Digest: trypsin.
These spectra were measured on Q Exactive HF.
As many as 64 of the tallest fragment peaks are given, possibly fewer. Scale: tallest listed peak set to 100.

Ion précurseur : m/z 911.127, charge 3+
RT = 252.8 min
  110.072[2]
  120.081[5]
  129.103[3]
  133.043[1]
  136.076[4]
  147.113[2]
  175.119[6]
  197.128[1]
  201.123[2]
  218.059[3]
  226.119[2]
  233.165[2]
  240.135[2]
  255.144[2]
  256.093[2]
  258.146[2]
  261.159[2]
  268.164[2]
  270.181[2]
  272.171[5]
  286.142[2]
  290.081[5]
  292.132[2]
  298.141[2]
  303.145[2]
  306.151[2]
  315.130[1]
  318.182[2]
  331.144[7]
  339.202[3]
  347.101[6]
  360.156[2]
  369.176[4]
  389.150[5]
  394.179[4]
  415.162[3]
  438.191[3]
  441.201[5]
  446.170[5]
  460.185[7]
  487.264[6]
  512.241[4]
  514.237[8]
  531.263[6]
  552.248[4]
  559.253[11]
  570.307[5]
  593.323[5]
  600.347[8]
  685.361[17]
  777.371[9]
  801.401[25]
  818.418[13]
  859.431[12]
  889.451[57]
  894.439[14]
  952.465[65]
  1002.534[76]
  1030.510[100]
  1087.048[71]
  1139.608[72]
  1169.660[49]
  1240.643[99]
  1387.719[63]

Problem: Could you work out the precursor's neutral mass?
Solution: It is 2730.359 Da, since (m/z − 1.00728) × 3 gives that value.

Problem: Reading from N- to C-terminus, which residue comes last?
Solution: Arginine (R).

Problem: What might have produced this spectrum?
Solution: LGC(+57.02)EVLGVSVDSQFTHLAW(+31.99)INTPR
Reliability: fairly confident, 90%

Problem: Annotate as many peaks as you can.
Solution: 1030.510 -> y18++ | 1240.643 -> y10+ | 1002.534 -> y8+ | 1139.608 -> y9+ | 1087.048 -> y19++ | 952.465 -> y16++ | 1387.719 -> y11+ | 889.451 -> y7+ | 801.401 -> y6-NH3+ | 685.361 -> y11-H2O++ | 818.418 -> y6+ | 859.431 -> y14++ | 559.253 -> b5+ | 514.237 -> QFTH internal | 600.347 -> y5+ | 331.144 -> b3+ | 460.185 -> b4+ | 175.119 -> y1+ | 531.263 -> a5+ | 347.101 -> GC(+57.02)E internal | 487.264 -> y4+ | 446.170 -> GC(+57.02)EV internal | 570.307 -> y9++ | 389.150 -> C(+57.02)EV internal | 290.081 -> C(+57.02)E internal | 272.171 -> y2+ | 120.081 -> imm(F) | 218.059 -> GC(+57.02) internal | 270.181 -> VLG internal | 255.144 -> y2-NH3+ | 110.072 -> imm(H) | 303.145 -> a3+ | 133.043 -> imm(C(cam))

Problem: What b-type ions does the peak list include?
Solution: b3, b4 and b5.

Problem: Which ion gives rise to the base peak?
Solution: Assignment for m/z 1030.510: y18++, i.e. the last 18 residues (GVSVDSQFTHLAWINTPR), charge 2+.

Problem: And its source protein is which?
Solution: Peroxiredoxin-2 (PRDX2, P32119, Homo sapiens), residues 68 to 91.